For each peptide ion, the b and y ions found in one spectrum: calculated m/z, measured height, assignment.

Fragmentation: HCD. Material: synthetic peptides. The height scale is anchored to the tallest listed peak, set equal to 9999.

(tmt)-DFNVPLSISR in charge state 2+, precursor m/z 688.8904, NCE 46
<peaks>
    [175.119, 3501] y1
    [262.151, 900] y2
    [345.197, 4699] b1
    [375.235, 500] y3
    [462.267, 600] y4
    [492.266, 2500] b2
    [575.351, 200] y5
    [606.308, 9999] b3
    [672.404, 1899] y6
    [705.377, 4299] b4
    [771.472, 400] y7
    [802.430, 300] b5
    [885.515, 300] y8
    [915.514, 300] b6
    [1002.546, 200] b7
    [1032.584, 1200] y9
</peaks>

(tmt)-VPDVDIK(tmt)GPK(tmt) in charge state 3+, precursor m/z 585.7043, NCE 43
<peaks>
    [329.239, 9999] b1
    [376.276, 1700] y1
    [444.308, 1300] y4++
    [473.328, 2900] y2
    [500.850, 5898] y5++
    [530.350, 6000] y3
    [541.318, 2600] b3
    [558.363, 800] y6++
    [607.897, 2500] y7++
    [613.381, 400] b7++
    [640.387, 200] b4
    [641.892, 200] b8++
    [665.411, 500] y8++
    [713.937, 4299] y9++
    [755.414, 1899] b5
    [868.498, 300] b6
    [887.608, 600] y4
    [1000.692, 200] y5
    [1115.719, 200] y6
</peaks>

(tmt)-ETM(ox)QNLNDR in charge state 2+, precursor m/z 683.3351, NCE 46
<peaks>
    [175.119, 9999] y1
    [290.146, 1000] y2
    [359.213, 3701] b1
    [404.189, 700] y3
    [460.260, 3401] b2
    [517.273, 1000] y4
    [607.296, 500] b3
    [631.316, 800] y5
    [735.354, 200] b4
    [759.374, 1000] y6
    [849.397, 100] b5
</peaks>

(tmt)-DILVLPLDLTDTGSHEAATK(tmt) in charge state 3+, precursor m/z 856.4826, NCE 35
<peaks>
    [345.197, 2600] b1
    [376.276, 2600] y1
    [443.253, 1500] y6++
    [458.281, 2700] b2
    [477.323, 2500] y2
    [486.769, 300] y7++
    [515.280, 200] y8++
    [548.361, 3300] y3
    [565.804, 1200] y9++
    [571.365, 5600] b3
    [619.398, 6000] y4
    [623.317, 300] y10++
    [670.434, 9398] b4
    [673.841, 400] y11++
    [748.440, 4399] y5
    [783.518, 9999] b5
    [787.897, 200] y13++
    [880.570, 200] b6
    [885.499, 1500] y6
    [892.965, 800] y15++
    [910.504, 200] b15++
    [949.507, 300] y16++
    [972.531, 700] y7
    [975.025, 500] b16++
    [993.655, 600] b7
    [1010.544, 300] b17++
    [1029.553, 1300] y8
    [1108.682, 1700] b8
    [1130.600, 800] y9
    [1221.766, 400] b9
    [1245.627, 900] y10
    [1322.813, 200] b10
    [1346.675, 700] y11
    [1437.840, 400] b11
    [1459.759, 200] y12
    [1574.786, 200] y13
    [1595.909, 100] b13
    [1682.941, 200] b14
    [1784.923, 300] y15
</peaks>

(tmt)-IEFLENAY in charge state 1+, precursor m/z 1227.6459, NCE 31
<peaks>
    [343.254, 3000] b1
    [472.297, 8500] b2
    [619.365, 9999] b3
    [732.449, 7299] b4
    [861.492, 8300] b5
    [975.535, 6601] b6
    [1046.572, 3701] b7
</peaks>

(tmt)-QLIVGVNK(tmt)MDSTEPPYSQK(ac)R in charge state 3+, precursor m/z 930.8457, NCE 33
<peaks>
    [175.119, 2600] y1
    [345.224, 400] y2
    [358.229, 4299] b1
    [459.246, 900] y7++
    [471.313, 3999] b2
    [560.315, 900] y4
    [584.397, 3899] b3
    [655.932, 1300] b8++
    [683.465, 2300] b4
    [721.452, 800] b9++
    [740.487, 700] b5
    [778.965, 7699] b10++
    [820.431, 500] y6
    [822.481, 1400] b11++
    [839.555, 600] b6
    [873.005, 900] b12++
    [917.484, 9999] y7
    [919.469, 2500] y13++
    [937.526, 6699] b13++
    [976.491, 1000] y14++
    [1046.526, 900] y8
    [1054.536, 1700] y16++
    [1104.070, 1500] y17++
    [1147.574, 700] y9
    [1160.612, 1200] y18++
    [1217.154, 1200] y19++
    [1234.606, 2900] y10
    [1308.709, 600] b19++
</peaks>

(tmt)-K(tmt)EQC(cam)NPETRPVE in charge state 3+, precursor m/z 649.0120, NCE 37
<peaks>
    [148.060, 1000] y1
    [247.129, 700] y2
    [294.218, 1600] b1++
    [344.182, 3401] y3
    [358.739, 4699] b2++
    [414.217, 800] y7++
    [422.768, 3100] b3++
    [500.283, 700] y4
    [502.784, 3501] b4++
    [559.805, 9999] b5++
    [587.428, 600] b1
    [601.330, 7299] y5
    [608.331, 1000] b6++
    [672.853, 4799] b7++
    [716.471, 400] b2
    [723.377, 1400] b8++
    [730.373, 700] y6
    [801.427, 300] b9++
    [827.426, 3999] y7
    [844.529, 400] b3
    [941.469, 1000] y8
    [1004.560, 200] b4
    [1101.499, 700] y9
    [1118.603, 700] b5
    [1229.558, 400] y10
    [1358.600, 300] y11
</peaks>

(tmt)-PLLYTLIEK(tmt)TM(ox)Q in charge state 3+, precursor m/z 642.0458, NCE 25
<peaks>
    [147.076, 3300] y1
    [294.112, 2900] y2
    [395.159, 3999] y3
    [497.776, 2600] y6++
    [553.391, 1500] b3
    [716.454, 1300] b4
    [752.417, 2099] y4
    [765.489, 9999] b9++
    [816.013, 5200] b10++
    [817.502, 4799] b5
    [881.460, 6601] y5
    [889.531, 3000] b11++
    [930.586, 5898] b6
    [994.544, 2800] y6
</peaks>